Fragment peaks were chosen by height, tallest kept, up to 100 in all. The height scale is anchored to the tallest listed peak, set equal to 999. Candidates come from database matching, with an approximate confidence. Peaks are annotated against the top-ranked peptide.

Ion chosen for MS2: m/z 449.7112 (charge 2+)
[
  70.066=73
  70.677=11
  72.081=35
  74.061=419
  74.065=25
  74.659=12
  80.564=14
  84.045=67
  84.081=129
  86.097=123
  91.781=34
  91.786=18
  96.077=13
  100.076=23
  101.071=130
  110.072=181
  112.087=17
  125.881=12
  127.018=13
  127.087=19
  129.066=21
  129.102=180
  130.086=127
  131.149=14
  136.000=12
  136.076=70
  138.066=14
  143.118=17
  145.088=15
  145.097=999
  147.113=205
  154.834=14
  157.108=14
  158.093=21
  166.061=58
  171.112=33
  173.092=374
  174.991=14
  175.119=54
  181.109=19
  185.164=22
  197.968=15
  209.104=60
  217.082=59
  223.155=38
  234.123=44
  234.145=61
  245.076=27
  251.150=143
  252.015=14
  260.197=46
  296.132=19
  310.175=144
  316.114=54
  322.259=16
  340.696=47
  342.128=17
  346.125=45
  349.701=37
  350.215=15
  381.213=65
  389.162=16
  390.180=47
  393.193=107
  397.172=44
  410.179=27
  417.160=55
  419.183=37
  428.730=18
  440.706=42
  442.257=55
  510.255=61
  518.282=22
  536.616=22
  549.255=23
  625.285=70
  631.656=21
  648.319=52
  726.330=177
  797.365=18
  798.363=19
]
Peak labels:
  147.113 y1 +K
  310.175 y2 +Y
  381.213 y3 +A
  510.255 y4 +E
  625.285 y5 +D
  726.330 y6 +T
  797.365 y7 +A
  173.092 b2 +TA
  389.162 b4 +TD
  129.102 y1-H2O
  130.086 y1-NH3
  390.180 y7-H2O++
  74.061 a1
  145.097 a2
  440.706 prec-H2O++
  217.082 int(TD)
  245.076 int(DE)
  316.114 int(DEA)
  346.125 int(TDE)
  417.160 int(ATDE)
  84.045 E-H2O immonium
  84.081 K-NH3 immonium
  136.076 Y immonium
Best candidate: TATDEAYK - 99%
Chemical formula: C38H59N9O16; Precursor error: -0.1 ppm; Intensity explained: 62%; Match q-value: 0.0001; Protein: Spectrin alpha chain, non-erythrocytic 1 (Sptan1, P16546); Position in protein: 595-602; Protein's organism: Mus musculus; Order not fixed by the main ion series: none

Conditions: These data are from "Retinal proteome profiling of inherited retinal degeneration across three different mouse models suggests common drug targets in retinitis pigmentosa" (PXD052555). The sample analysed here came from Mus musculus. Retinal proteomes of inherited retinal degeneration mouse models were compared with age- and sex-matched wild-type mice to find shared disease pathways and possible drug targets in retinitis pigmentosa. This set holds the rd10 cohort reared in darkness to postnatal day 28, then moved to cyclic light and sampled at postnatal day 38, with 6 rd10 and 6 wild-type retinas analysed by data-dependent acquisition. Frozen retinas ground in liquid nitrogen, lysed in SDC buffer, reduced with TCEP, alkylated with chloroacetamide, digested with Lys-C and trypsin, desalted on C18; label-free DDA LC-MS/MS on Q Exactive, MaxQuant/MaxLFQ quantification. The sample: material: retina; genotype: Pde6b rd10 homozygous; health: retinitis pigmentosa model; time: postnatal day 38; setting: dark rearing to postnatal day 28, then cyclic light rearing for 9 days; sex: female. The protease used was trypsin. Acquisition: HCD on Q Exactive.